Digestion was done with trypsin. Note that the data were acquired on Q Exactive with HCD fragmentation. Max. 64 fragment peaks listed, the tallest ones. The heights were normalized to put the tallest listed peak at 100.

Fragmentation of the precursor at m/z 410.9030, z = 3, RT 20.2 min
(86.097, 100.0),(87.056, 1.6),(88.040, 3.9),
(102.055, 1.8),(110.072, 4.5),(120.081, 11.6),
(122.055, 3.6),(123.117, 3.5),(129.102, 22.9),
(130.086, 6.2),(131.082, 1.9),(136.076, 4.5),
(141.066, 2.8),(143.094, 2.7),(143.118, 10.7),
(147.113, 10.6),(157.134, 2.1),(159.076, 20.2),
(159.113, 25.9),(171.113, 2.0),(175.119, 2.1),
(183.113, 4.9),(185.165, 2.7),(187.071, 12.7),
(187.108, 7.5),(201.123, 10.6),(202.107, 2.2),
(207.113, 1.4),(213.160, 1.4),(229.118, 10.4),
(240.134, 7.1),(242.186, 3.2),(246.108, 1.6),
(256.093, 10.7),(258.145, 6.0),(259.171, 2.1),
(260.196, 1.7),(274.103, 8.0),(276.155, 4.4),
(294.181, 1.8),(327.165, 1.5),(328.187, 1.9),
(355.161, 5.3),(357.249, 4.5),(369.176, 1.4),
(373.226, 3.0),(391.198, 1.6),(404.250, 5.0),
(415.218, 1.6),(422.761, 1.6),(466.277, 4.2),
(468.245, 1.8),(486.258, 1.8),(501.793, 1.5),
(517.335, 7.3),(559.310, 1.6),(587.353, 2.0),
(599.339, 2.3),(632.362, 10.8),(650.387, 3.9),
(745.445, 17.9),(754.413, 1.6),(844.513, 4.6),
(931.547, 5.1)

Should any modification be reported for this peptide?
The answer is no.

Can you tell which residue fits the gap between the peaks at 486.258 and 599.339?
A residue mass of 113.084, that of leucine or isoleucine (L/I), matches the observed gap of 113.081.

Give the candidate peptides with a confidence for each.
IDASVLDLKEK (confidence 0.99)

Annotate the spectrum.
imm. L/I at 86.097 | imm. D at 88.040 | imm. E at 102.055 | y1-H2O at 129.102 | y1-NH3 at 130.086 | AS-CO internal at 131.082 | AS-H2O internal at 141.066 | y1 at 147.113 | AS internal at 159.076 | SV-CO internal at 159.113 | VL-CO internal at 185.165 | DA internal at 187.071 | SV internal at 187.108 | a2 at 201.123 | VL internal at 213.160 | b2 at 229.118 | LK internal at 242.186 | DAS-H2O internal at 256.093 | y2-H2O at 258.145 | y4²⁺ at 259.171 | DAS internal at 274.103 | y2 at 276.155 | VLD internal at 328.187 | b4-H2O at 369.176 | y6²⁺ at 373.226 | y3 at 404.250 | SVLD internal at 415.218 | y7²⁺ at 422.761 | y8²⁺ at 466.277 | b5-H2O at 468.245 | b5 at 486.258 | y9²⁺ at 501.793 | y4 at 517.335 | y10²⁺ at 559.310 | b6 at 599.339 | y5 at 632.362 | y6 at 745.445 | y7 at 844.513 | y8 at 931.547